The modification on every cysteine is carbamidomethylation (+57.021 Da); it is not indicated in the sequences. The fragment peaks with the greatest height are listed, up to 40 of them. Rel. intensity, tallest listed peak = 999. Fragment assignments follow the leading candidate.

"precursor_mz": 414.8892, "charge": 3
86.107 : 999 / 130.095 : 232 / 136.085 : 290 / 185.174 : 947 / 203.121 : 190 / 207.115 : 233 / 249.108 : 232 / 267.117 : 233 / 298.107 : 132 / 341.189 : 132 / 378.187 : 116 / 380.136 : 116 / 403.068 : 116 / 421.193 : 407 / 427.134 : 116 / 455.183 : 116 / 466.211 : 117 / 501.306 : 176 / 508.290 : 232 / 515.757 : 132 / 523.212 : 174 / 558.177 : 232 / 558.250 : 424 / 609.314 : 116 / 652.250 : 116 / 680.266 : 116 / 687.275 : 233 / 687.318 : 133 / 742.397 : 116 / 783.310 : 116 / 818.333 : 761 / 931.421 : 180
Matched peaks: 818.33 -> y6, 558.25 -> y4, 421.19 -> y3, 931.42 -> y7, 515.76 -> y8^2+, 466.21 -> y7^2+
Call: VIVIMEHCNK
Probability correct: 99%
Elemental formula: C53H91N15O15S2
Theoretical neutral mass: 1241.6260 Da
Share of listed intensity explained: 25%
Bonds covered: 5 of 9
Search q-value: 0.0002
Source protein: Succinyl-CoA:3-ketoacid coenzyme A transferase subunit B (scoB, P56007)
Observed mass: 1241.646 Da
Residues whose order the peaks leave open: V1-I2, M5-E6, C8-K10

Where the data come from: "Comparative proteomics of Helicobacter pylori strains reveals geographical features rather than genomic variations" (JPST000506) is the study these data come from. Sample details: organism: Helicobacter pylori. Cleavage enzyme: trypsin.